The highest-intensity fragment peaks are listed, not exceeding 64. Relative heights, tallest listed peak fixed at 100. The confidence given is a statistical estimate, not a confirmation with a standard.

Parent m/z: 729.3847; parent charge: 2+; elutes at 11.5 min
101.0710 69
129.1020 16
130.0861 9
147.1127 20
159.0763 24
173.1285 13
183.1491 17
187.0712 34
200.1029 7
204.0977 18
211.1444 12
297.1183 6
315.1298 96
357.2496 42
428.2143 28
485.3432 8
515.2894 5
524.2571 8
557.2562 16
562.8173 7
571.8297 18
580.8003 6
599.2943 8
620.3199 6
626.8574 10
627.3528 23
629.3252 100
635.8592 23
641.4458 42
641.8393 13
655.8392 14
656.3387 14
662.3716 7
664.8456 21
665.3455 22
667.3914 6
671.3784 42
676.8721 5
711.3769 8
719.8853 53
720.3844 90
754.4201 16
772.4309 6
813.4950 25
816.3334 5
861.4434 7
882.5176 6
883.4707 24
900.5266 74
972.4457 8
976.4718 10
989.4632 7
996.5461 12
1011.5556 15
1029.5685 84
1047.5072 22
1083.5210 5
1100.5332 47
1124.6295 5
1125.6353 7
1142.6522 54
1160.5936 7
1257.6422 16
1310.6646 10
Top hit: SLPLADDEEKGKR
Assignment confidence: 0.90
Molecular formula: C61H104N18O23
Theoretical neutral mass: 1456.7522 Da
Intensity explained: 19%
Bond coverage: 5 of 12
Order not shown by the fragments: S1-L2, D7-R13
Assignments:
  173.13 a2
  524.26 y9^2
  580.80 y10^2
  620.32 y11-H2O^2
  629.33 y11^2
  720.38 precursor-H2O^2
  861.44 y7
  976.47 y8
  1047.51 y9
  1160.59 y10
  1257.64 y11

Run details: The sample is from Akkermansia muciniphila ATCC BAA-835. Sample conditions: strain: MucT (ATCC BAA-835); material: cells; medium: basal medium; treatment: vehicle control; time: 12 h. Protease: trypsin. Fragmentation was carried out by HCD, with Orbitrap Exploris 480 as the instrument.